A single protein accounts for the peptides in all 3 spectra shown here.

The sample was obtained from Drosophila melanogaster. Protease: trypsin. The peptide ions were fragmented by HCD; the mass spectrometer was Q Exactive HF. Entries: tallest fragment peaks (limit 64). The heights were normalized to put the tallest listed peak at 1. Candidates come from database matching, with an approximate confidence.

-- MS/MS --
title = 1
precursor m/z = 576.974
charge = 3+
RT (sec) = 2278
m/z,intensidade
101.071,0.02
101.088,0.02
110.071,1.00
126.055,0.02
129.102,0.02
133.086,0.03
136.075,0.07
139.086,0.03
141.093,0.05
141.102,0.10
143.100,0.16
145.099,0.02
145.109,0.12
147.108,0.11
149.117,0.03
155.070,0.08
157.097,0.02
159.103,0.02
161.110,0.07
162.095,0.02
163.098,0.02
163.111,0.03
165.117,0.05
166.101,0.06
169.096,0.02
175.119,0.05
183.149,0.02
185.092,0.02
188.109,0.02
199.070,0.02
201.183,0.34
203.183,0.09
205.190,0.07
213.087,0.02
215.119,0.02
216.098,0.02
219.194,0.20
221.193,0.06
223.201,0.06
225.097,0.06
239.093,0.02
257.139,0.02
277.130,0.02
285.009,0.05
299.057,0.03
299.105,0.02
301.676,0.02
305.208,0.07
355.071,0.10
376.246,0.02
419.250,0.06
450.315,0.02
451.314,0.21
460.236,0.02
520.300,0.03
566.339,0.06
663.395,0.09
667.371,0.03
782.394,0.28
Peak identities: Imm-H = 110.071, int PD-28 = 185.092, int PD = 213.087, cleaved tag = 305.208, b_1 = 419.250, y_1 = 451.314, b_5^2+ = 460.236, b_2 = 520.300, y_2 = 566.339, y_3 = 663.395, b_3 = 667.371, b_4 = 782.394
Match: [+304.2054]-NTFDHFPDK[+304.2054], probability 99%

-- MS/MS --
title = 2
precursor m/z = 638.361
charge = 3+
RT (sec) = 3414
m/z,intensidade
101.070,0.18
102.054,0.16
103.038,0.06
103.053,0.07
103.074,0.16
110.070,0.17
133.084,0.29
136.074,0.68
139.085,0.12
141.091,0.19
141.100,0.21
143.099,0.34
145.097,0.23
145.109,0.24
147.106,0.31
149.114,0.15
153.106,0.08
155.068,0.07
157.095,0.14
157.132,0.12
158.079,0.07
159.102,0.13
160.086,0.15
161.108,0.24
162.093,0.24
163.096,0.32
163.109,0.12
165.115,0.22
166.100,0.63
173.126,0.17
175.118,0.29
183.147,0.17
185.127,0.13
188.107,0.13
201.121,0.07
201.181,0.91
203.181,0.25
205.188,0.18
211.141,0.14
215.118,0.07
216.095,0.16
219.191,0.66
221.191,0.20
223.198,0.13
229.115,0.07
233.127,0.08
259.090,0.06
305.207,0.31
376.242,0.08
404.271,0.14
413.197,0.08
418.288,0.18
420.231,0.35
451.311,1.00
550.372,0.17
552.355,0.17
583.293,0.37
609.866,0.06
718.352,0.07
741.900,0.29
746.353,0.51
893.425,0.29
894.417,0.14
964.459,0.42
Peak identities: Imm-Y = 136.074, cleaved tag = 305.207, b_1 = 420.231, y_1 = 451.311, y_2 = 550.372, b_2 = 583.293, a_3 = 718.352, b_3 = 746.353, b_4 = 893.425, b_5 = 964.459
Match: [+304.2054]-DYYFALANTVK[+304.2054], probability 99%

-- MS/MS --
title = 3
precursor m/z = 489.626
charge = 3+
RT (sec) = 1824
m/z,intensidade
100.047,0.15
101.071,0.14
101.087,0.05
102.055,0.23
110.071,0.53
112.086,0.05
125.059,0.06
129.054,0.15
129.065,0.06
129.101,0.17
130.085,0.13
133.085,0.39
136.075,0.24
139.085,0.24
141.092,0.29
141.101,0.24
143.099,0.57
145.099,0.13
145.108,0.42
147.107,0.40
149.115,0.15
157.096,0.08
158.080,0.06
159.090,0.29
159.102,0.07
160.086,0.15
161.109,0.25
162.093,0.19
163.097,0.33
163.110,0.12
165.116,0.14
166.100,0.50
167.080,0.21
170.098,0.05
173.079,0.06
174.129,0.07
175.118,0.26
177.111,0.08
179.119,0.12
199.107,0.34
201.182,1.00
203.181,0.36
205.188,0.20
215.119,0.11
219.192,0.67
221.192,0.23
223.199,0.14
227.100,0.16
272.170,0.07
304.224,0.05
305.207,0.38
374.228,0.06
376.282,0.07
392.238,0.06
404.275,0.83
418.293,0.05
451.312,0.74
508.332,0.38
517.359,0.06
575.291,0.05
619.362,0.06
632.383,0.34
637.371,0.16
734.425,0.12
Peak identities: Imm-E = 102.055, cleaved tag = 305.207, a_1 = 376.282, b_1 = 404.275, y_1 = 451.312, y_2 = 508.332, b_2 = 517.359, y_3-18 = 619.362, b_3 = 632.383, y_3 = 637.371, y_4 = 734.425
Match: [+304.2054]-VIDTPEGK[+304.2054], probability 99%

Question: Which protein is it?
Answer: Glycogen phosphorylase (Glyp, Q9XTL9).

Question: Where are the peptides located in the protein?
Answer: DYYFALANTVK (51-61), VIDTPEGK (207-214), NTFDHFPDK (325-333).

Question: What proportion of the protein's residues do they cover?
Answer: A total of 28 of 844 residues (3%).